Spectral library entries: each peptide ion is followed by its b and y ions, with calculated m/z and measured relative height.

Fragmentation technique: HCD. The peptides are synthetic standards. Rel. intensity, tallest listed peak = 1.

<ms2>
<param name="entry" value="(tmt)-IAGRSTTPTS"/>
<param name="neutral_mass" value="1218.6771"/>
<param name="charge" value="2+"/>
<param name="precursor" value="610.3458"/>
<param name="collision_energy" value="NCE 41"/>
<mz>106.050 207.098 304.150 343.254 357.727 405.198 408.250 414.291 458.774 471.313 507.301 557.825 627.414 749.379 806.400 815.494 877.437 916.541</mz>
<RelativeIntensity>0.040 0.370 1.000 0.740 0.130 0.120 0.140 0.490 0.220 0.300 0.050 0.240 0.040 0.050 0.160 0.030 0.650 0.130</RelativeIntensity>
<assignment>"y_1" "y_2" "y_3" "b_1" "b_5^2" "y_4" "b_6^2" "b_2" "b_7^2" "b_3" "b_8^2" "b_9^2" "b_4" "y_7" "y_8" "b_6" "y_9" "b_7"</assignment>
</ms2>

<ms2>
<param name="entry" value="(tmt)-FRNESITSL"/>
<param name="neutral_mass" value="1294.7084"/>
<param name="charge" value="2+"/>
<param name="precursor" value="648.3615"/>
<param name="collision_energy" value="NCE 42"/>
<mz>132.102 219.134 320.182 377.239 388.716 432.232 488.774 533.340 539.298 582.814 647.383 776.425 863.457 919.484 976.541 1077.589</mz>
<RelativeIntensity>0.360 0.590 0.050 0.120 0.750 1.000 0.260 0.080 0.190 0.130 0.040 0.160 0.240 0.020 0.070 0.030</RelativeIntensity>
<assignment>"y_1" "y_2" "y_3" "b_1" "b_4^2" "b_5^2" "b_6^2" "b_2" "b_7^2" "b_8^2" "b_3" "b_4" "b_5" "y_8" "b_6" "b_7"</assignment>
</ms2>

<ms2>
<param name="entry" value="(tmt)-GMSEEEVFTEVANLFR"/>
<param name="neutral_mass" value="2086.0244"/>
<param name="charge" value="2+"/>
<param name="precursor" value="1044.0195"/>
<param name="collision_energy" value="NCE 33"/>
<mz>175.119 287.192 322.187 418.232 435.271 505.264 549.314 620.352 634.307 719.420 763.349 848.462 892.392 949.510 991.460 1096.579 1138.529 1195.647 1239.576 1324.690 1368.619 1453.732 1467.688 1538.725 1582.775 1652.768 1669.807</mz>
<RelativeIntensity>0.440 0.330 0.140 0.510 0.120 0.220 0.040 0.150 0.430 0.430 0.400 0.170 1.000 0.280 0.850 0.450 0.330 0.440 0.150 0.320 0.360 0.240 0.170 0.120 0.120 0.060 0.220</RelativeIntensity>
<assignment>"y_1" "b_1" "y_2" "b_2" "y_3" "b_3" "y_4" "y_5" "b_4" "y_6" "b_5" "y_7" "b_6" "y_8" "b_7" "y_9" "b_8" "y_10" "b_9" "y_11" "b_10" "y_12" "b_11" "b_12" "y_13" "b_13" "y_14"</assignment>
</ms2>

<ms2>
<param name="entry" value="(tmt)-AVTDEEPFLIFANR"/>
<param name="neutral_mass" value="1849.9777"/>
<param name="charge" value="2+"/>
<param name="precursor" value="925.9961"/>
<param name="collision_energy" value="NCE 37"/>
<mz>175.119 289.162 301.207 360.199 400.276 501.323 507.267 616.350 620.352 733.436 745.393 874.436 880.504 971.488 977.557 1106.599 1118.557 1231.641 1235.642 1344.725 1350.669 1451.717 1491.793 1550.785 1676.873</mz>
<RelativeIntensity>0.360 0.070 1.000 0.110 0.480 0.150 0.180 0.550 0.090 0.050 0.230 0.560 0.020 0.040 0.440 0.110 0.180 0.110 0.260 0.050 0.080 0.160 0.010 0.100 0.040</RelativeIntensity>
<assignment>"y_1" "y_2" "b_1" "y_3" "b_2" "b_3" "y_4" "b_4" "y_5" "y_6" "b_5" "b_6" "y_7" "b_7" "y_8" "y_9" "b_8" "b_9" "y_10" "b_10" "y_11" "y_12" "b_11" "y_13" "b_13"</assignment>
</ms2>

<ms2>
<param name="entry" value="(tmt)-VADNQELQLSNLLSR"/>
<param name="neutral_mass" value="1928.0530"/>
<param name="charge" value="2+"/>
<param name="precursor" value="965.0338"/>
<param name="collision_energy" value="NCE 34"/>
<mz>175.119 262.151 329.239 400.276 488.319 515.303 629.346 689.394 757.404 802.478 886.447 930.537 999.531 1043.621 1127.589 1172.663 1240.673 1414.765 1529.792 1600.829</mz>
<RelativeIntensity>0.240 0.120 0.560 0.280 0.080 1.000 0.140 0.100 0.130 0.180 0.320 0.110 0.260 0.280 0.190 0.120 0.130 0.650 0.160 0.340</RelativeIntensity>
<assignment>"y_1" "y_2" "b_1" "b_2" "y_4" "b_3" "b_4" "y_6" "b_5" "y_7" "b_6" "y_8" "b_7" "y_9" "b_8" "y_10" "b_9" "y_12" "y_13" "y_14"</assignment>
</ms2>